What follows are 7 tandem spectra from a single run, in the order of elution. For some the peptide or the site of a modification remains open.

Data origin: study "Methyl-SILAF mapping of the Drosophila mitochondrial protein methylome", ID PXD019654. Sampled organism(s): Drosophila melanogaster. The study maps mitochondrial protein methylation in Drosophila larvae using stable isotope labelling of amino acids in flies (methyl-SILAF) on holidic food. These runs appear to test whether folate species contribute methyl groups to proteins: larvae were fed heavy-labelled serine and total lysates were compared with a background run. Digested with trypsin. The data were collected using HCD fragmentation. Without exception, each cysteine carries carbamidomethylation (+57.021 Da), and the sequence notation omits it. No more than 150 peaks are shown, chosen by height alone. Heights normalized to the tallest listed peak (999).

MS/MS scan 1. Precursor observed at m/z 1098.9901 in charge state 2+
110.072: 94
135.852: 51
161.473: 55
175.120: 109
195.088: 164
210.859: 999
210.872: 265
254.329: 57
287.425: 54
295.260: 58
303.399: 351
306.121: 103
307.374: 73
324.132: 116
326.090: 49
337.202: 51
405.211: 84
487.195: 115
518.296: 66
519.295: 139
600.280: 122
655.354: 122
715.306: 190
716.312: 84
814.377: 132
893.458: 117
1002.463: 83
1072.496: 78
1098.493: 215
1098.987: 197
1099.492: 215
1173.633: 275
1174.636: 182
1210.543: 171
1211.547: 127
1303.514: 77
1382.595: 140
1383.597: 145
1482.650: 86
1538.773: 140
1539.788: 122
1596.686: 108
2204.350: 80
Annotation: y_1 = 175.120 | y_3 = 405.211 | y_4 = 518.296 | y_5 = 655.354 | y_7 = 893.458 | y_10 = 1210.543 | y_12 = 1382.595 | y_14 = 1596.686 | b_2 = 195.088 | b_3 = 324.132 | b_4 = 487.195 | b_5 = 600.280 | b_6 = 715.306 | b_7 = 814.377 | b_12 = 1303.514 | b_3-H2O = 306.121 | precursor 2+ = 1098.493 | immonium H = 110.072 | y_4 iso1 = 519.295 | b_6 iso1 = 716.312 | precursor 2+ iso1 = 1098.987 | precursor 2+ iso2 = 1099.492 | y_10 iso1 = 1211.547 | y_12 iso1 = 1383.597
Best hit: HGEYLDVGDSDDTHHLTER at M+1, 99%
Elemental formula: C91H134N28O36
Calculated mass: 2194.9516 Da

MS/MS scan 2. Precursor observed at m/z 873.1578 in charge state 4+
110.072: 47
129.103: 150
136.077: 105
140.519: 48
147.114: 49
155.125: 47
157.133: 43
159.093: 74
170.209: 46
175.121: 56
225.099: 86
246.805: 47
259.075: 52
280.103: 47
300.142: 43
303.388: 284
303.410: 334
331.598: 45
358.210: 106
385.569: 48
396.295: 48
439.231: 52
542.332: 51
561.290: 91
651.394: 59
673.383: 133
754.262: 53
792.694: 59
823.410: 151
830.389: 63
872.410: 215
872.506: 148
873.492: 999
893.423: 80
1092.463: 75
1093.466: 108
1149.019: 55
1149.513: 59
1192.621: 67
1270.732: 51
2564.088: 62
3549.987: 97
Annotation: y_1 = 147.114 | y_7 = 893.423 | y_17 2+ = 1092.463 | y_18 2+ = 1149.019 | b_2 = 225.099 | b_4 = 439.231 | b_9 = 823.410 | b_12 2+ = 561.290 | b_13 = 1192.621 | y_1-H2O = 129.103 | immonium H = 110.072 | immonium Y = 136.077 | immonium W = 159.093 | y_18 2+ iso1 = 1149.513
Best hit: SHTIAAQGGINAALGNMEEDDWKWHMYDTVK at M+1, 85%
Elemental formula: C152H226N42O49S2
Calculated mass: 3487.5925 Da

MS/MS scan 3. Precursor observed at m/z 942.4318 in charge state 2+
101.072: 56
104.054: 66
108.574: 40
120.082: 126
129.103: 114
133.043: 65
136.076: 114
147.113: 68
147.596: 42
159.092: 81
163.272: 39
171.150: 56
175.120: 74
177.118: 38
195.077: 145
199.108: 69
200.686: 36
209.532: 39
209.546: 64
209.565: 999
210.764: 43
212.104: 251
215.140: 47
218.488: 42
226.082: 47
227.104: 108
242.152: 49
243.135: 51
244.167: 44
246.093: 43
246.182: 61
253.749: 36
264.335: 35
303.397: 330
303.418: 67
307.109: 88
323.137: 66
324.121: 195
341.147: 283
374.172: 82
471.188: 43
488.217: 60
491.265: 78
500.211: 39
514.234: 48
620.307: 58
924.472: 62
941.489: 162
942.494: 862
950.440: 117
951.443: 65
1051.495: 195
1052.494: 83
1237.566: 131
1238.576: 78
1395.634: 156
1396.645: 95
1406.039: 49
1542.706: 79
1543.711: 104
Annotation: y_1 = 147.113 | y_2 = 246.182 | y_4 = 491.265 | y_5 = 620.307 | y_8 = 950.440 | y_9 = 1051.495 | y_10 = 1237.566 | y_12 = 1395.634 | y_13 = 1542.706 | b_2 = 212.104 | b_3 = 341.147 | b_4 = 488.217 | y_1-H2O = 129.103 | b_2-NH3 = 195.077 | b_3-H2O = 323.137 | b_3-NH3 = 324.121 | b_4-NH3 = 471.188 | int. PE-CO = 199.108 | int. PE = 227.104 | int. NM = 246.093 | int. PEF = 374.172 | immonium M = 104.054 | immonium F = 120.082 | immonium W = 159.092 | y_8 iso1 = 951.443 | y_9 iso1 = 1052.494 | y_10 iso1 = 1238.576 | y_12 iso1 = 1396.645 | y_13 iso1 = 1543.711
Best hit: NPEFGTWTGSWENMVK at M+1, 99%
Elemental formula: C85H119N21O26S
Calculated mass: 1881.8356 Da

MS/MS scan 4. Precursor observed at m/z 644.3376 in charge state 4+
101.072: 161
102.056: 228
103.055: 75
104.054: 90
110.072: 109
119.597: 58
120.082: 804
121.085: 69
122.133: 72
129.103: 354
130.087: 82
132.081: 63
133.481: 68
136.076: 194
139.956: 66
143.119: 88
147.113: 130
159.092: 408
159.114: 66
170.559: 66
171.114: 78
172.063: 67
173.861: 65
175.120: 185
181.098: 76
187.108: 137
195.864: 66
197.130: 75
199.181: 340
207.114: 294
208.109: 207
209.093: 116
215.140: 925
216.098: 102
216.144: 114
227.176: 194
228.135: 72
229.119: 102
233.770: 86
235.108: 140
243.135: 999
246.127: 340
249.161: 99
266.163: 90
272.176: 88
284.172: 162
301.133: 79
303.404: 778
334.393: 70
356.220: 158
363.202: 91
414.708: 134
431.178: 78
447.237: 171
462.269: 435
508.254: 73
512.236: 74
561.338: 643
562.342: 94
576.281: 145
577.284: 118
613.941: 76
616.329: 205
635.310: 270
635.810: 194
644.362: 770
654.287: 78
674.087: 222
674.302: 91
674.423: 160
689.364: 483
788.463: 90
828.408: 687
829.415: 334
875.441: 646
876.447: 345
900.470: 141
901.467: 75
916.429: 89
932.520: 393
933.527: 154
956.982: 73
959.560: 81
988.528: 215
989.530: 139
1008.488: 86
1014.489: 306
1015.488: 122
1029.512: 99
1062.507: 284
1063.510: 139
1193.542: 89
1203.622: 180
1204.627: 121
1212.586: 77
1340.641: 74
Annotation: y_1 = 147.113 | y_2 = 284.172 | y_3 = 447.237 | y_4 = 576.281 | y_5 = 689.364 | y_6 = 875.441 | y_7 = 988.528 | y_9 = 1203.622 | b_2 = 243.135 | b_3 = 356.220 | y_1-H2O = 129.103 | y_1-NH3 = 130.087 | y_2-H2O = 266.163 | a_2 = 215.140 | int. TAEE = 431.178 | immonium Q = 101.072 | immonium E = 102.056 | immonium H = 110.072 | immonium Y = 136.076 | immonium W = 159.092 | a_2 iso1 = 216.144 | y_4 iso1 = 577.284 | y_6 iso1 = 876.447 | y_7 iso1 = 989.530 | y_9 iso1 = 1204.627
Best hit: LELIEDKTAEEVSQIWLEYHK at M+1, 99%
Elemental formula: C117H181N27O38
Calculated mass: 2572.3061 Da

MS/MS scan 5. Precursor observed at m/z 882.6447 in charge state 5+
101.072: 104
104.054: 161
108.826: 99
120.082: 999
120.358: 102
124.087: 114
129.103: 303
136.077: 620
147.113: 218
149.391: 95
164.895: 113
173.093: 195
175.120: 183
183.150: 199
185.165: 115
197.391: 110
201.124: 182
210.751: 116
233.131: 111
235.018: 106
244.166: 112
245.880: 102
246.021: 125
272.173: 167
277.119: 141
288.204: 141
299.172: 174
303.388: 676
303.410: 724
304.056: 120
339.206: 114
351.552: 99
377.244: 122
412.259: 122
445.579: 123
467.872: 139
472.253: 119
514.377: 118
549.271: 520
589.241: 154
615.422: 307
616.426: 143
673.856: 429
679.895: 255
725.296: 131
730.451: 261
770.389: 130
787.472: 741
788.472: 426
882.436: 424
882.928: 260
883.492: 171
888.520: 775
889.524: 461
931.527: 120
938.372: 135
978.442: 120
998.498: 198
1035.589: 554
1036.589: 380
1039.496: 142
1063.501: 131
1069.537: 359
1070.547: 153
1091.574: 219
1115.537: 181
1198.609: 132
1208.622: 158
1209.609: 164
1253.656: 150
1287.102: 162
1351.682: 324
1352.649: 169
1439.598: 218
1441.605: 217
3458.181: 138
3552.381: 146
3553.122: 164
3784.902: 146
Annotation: y_1 = 175.120 | y_2 = 288.204 | y_4 = 514.377 | y_5 = 615.422 | y_6 = 730.451 | y_7 = 787.472 | y_8 = 888.520 | y_9 = 1035.589 | b_7 = 770.389 | b_9 = 998.498 | b_10 = 1069.537 | b_12 = 1253.656 | b_20 2+ = 1039.496 | y_19-NH3 2+ = 1091.574 | a_2 = 201.124 | int. AT = 173.093 | immonium Q = 101.072 | immonium M = 104.054 | immonium F = 120.082 | immonium Y = 136.077 | y_5 iso1 = 616.426 | y_7 iso1 = 788.472 | y_8 iso1 = 889.524 | y_9 iso1 = 1036.589 | b_10 iso1 = 1070.547
Best hit: IDFGTHVIDALATPGHTNGCMTYVIKDQGCVFTGDTLLIR at M+2, 80% / IDFGTHVIDALATPGHTN[+0.9840]GCMTYVIKDQGCVFTGDTLLIR at M+1, 5%
A deamidated peptide is hard to tell from a heavier isotope of the unmodified one.

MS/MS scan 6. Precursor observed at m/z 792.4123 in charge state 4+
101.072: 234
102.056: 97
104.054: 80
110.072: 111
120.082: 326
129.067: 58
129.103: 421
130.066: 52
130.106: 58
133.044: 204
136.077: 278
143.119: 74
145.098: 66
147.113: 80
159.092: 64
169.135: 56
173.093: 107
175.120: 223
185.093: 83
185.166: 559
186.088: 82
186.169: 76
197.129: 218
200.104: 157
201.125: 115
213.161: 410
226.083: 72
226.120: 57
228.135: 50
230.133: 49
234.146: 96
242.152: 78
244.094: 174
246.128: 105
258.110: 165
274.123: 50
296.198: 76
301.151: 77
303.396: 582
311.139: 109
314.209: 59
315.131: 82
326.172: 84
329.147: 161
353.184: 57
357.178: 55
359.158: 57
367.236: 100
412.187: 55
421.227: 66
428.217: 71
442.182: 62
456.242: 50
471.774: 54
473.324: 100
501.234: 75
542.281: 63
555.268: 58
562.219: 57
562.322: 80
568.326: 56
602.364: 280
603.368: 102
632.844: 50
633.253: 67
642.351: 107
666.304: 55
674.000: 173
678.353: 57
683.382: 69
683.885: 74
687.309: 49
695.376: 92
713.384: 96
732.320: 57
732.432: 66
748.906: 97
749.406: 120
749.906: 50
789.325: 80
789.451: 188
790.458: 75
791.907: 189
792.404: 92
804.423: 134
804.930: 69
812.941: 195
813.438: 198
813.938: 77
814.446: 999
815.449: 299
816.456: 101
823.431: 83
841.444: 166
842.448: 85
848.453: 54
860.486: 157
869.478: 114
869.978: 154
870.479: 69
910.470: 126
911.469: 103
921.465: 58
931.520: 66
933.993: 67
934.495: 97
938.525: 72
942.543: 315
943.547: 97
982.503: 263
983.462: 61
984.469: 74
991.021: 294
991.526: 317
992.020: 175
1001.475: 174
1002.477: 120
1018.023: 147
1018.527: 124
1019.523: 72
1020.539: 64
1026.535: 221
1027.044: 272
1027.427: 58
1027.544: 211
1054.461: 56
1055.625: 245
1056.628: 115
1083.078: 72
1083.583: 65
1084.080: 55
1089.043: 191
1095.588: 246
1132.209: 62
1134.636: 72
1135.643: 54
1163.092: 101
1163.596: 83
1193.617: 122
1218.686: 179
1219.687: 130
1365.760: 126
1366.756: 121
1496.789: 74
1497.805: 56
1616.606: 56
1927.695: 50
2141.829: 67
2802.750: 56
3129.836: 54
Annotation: y_1 = 175.120 | y_4 = 473.324 | y_5 = 602.364 | y_7 = 814.446 | y_8 = 942.543 | y_8 2+ = 471.774 | y_9 = 1055.625 | y_10 = 1218.686 | y_11 = 1365.760 | y_11 2+ = 683.382 | y_12 = 1496.789 | y_12 2+ = 748.906 | y_13 2+ = 812.941 | y_14 2+ = 869.478 | y_15 2+ = 933.993 | y_16 2+ = 991.021 | y_17 2+ = 1026.535 | y_18 2+ = 1083.078 | y_19 2+ = 1163.092 | b_2 = 213.161 | b_3 = 314.209 | b_6 = 642.351 | b_7 = 713.384 | b_8 = 841.444 | b_9 = 1001.475 | y_13-NH3 2+ = 804.423 | y_16-NH3 2+ = 982.503 | y_17-NH3 2+ = 1018.023 | b_3-H2O = 296.198 | b_4-H2O = 367.236 | b_7-H2O = 695.376 | b_8-H2O = 823.431 | b_9-H2O = 983.462 | a_2 = 185.166 | int. TA-CO = 145.098 | int. TA = 173.093 | int. AN = 186.088 | int. AQ = 200.104 | int. NE-H2O = 226.083 | int. LQ = 242.152 | int. NE = 244.094 | int. CL-CO = 246.128 | int. QE = 258.110 | int. CL = 274.123 | int. TAQ = 301.151 | int. FY = 311.139 | int. ANE = 315.131 | int. AQE = 329.147 | int. NEL = 357.178 | int. LANE = 428.217 | int. MFY = 442.182 | int. MFYL = 555.268 | immonium Q = 101.072 | immonium E = 102.056 | immonium M = 104.054 | immonium F = 120.082 | immonium C(cam) = 133.044 | immonium Y = 136.077 | a_2 iso1 = 186.169 | y_5 iso1 = 603.368 | y_11 2+ iso1 = 683.885 | y_12 2+ iso1 = 749.406 | y_12 2+ iso2 = 749.906 | y_13-NH3 2+ iso1 = 804.930 | y_13 2+ iso1 = 813.438 | y_13 2+ iso2 = 813.938 | y_7 iso1 = 815.449 | y_7 iso2 = 816.456 | b_8 iso1 = 842.448 | y_14 2+ iso1 = 869.978 | y_14 2+ iso2 = 870.479 | y_15 2+ iso1 = 934.495 | y_8 iso1 = 943.547 | b_9-H2O iso1 = 984.469 | y_16 2+ iso1 = 991.526 | y_16 2+ iso2 = 992.020 | b_9 iso1 = 1002.477 | y_17-NH3 2+ iso1 = 1018.527 | y_17 2+ iso1 = 1027.044 | y_17 2+ iso2 = 1027.544 | y_9 iso1 = 1056.628 | y_18 2+ iso1 = 1083.583 | y_18 2+ iso2 = 1084.080 | y_19 2+ iso1 = 1163.596 | y_10 iso1 = 1219.687 | y_11 iso1 = 1366.756 | y_12 iso1 = 1497.805
Best hit: VLTAQEAQCLANELQMFYLKPDEGKLR at M+1, 99%
Elemental formula: C139H225N37O43S2
Calculated mass: 3164.5998 Da

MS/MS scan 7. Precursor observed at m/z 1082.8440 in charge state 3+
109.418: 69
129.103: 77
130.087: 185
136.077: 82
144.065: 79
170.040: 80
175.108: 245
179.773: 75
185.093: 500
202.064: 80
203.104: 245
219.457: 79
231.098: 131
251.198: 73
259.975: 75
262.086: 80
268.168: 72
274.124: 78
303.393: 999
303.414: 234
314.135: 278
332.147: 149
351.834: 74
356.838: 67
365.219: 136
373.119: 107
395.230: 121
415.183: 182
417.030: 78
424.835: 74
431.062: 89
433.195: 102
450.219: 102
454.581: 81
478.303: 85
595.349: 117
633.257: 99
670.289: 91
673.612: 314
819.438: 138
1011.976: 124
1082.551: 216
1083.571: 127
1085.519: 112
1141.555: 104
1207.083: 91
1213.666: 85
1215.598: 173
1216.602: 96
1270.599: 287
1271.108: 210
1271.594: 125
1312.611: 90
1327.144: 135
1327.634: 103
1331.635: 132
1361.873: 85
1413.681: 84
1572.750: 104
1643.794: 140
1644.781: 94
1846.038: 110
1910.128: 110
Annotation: y_3 = 395.230 | y_5 = 595.349 | y_7 = 819.438 | y_10 = 1215.598 | y_13 = 1572.750 | y_14 = 1643.794 | b_2 = 203.104 | b_3 = 332.147 | b_4 = 433.195 | y_1-H2O = 129.103 | y_1-NH3 = 130.087 | y_11-H2O = 1312.611 | b_2-H2O = 185.093 | b_3-H2O = 314.135 | b_4-H2O = 415.183 | a_2 = 175.108 | immonium Y = 136.077 | y_10 iso1 = 1216.602
Best hit: TTETCIEELFDYVAELDHCVSHSLFTK at M+2, 90%
Elemental formula: C142H214N34O49S2
Calculated mass: 3243.4740 Da